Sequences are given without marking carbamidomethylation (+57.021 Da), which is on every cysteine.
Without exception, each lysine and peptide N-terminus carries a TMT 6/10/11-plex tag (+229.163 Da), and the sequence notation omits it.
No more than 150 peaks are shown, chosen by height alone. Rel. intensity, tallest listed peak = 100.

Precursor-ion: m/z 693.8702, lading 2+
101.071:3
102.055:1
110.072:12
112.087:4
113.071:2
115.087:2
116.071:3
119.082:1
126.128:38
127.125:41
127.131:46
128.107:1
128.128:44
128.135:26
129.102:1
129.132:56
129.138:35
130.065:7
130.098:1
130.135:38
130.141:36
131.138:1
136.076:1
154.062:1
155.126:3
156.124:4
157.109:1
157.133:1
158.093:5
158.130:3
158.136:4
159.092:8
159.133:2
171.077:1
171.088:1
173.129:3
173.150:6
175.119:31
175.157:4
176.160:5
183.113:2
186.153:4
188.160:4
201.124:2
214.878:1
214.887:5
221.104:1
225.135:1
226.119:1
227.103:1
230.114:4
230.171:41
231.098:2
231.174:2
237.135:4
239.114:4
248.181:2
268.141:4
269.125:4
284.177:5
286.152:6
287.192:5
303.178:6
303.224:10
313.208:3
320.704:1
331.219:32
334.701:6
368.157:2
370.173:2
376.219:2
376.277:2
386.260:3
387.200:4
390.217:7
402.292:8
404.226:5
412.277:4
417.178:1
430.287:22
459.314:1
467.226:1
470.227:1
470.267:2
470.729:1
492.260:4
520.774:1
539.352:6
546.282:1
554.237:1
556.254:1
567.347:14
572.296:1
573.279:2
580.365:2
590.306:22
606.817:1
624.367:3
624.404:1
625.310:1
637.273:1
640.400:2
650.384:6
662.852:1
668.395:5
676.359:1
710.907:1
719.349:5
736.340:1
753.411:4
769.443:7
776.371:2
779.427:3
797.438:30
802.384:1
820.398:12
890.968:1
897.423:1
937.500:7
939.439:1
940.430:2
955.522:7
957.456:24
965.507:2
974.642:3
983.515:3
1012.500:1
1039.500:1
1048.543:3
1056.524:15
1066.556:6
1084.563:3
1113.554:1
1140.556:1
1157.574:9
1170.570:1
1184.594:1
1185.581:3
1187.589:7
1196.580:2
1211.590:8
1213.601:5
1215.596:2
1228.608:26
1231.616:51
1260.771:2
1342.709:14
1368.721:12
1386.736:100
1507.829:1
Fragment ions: 1386.74 [p]; 129.13 [reporter]; 127.13 [reporter]; 128.13 [reporter]; 127.13 [reporter]; 230.17 [intact tag]; 130.14 [reporter]; 126.13 [reporter]; 130.14 [reporter]; 129.14 [reporter]; 331.22 [b1]; 175.12 [y1]; 797.44 [b5]; 128.14 [reporter]; 957.46 [y7]; 590.31 [y4]; 430.29 [b2]; 1056.52 [y8]; 567.35 [b3]; 820.40 [y6]; 110.07 [immonium H]; 303.22 [a1]; 159.09 [immonium W]; 402.29 [a2]; 955.52 [a6]; 390.22 [b5-18^2]; 769.44 [a5]; 650.38 [b4-18]; 286.15 [y2-17]; 334.70 [b4^2]; 1066.56 [b7-18]; 303.18 [y2]; 539.35 [a3]; 719.35 [y5]; 668.40 [b4]; 158.09 [y1-17]; 404.23 [y3]; 239.11 [internal HT]; 230.11 [internal TQ]; 237.14 [internal VH]; 492.26 [b6^2]; 412.28 [b2-18]; 112.09 [immonium R-17]; 387.20 [y3-17]; 779.43 [b5-18]; 1084.56 [b7]; 983.52 [b6]; 101.07 [immonium Q]; 368.16 [internal HTE]; 573.28 [y4-17]; 940.43 [y7-17]; 231.17 [intact tag isotope]; 640.40 [a4]; 231.10 [internal TE]; 965.51 [b6-18]; 417.18 [internal TEW]; 157.11 [y1-18]; 939.44 [y7-18]; 802.38 [y6-18]; 1039.50 [y8-17]; 572.30 [y4-18]; 554.24 [internal HTEW]; 102.06 [immonium E]; 131.14 [reporter]; 606.82 [b8^2]; 221.10 [internal HT-18]; 470.23 [y7-18^2]; 467.23 [internal VHTE]
Possible identities:
- TVHTEWTQR, 99%
PTMs: only the fixed ones; Chemical formula: C58[13C]4H96N17[15N]O18; Theoretical neutral mass: 1385.7255 Da; Matched intensity: 75%; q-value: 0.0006; Species: Homo sapiens

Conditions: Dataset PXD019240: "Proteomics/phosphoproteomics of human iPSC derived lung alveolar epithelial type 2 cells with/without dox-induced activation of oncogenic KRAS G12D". The sample was sourced from Homo sapiens. The sample: strain: iPSC line with NKX2-1 GFP and SFTPC tdTomato reporters; material: iPSC-derived alveolar epithelial type 2 cells; genotype: doxycycline-inducible KRAS G12D in AAVS1; extract: whole proteome; tmt mix: doxycycline vs vehicle. Enzymatic digestion was performed using trypsin. Measurements were performed with Q Exactive HF-X as the instrument. Peaks come from MaxQuant's processed lists, in which most multiply charged fragments are given as 1+.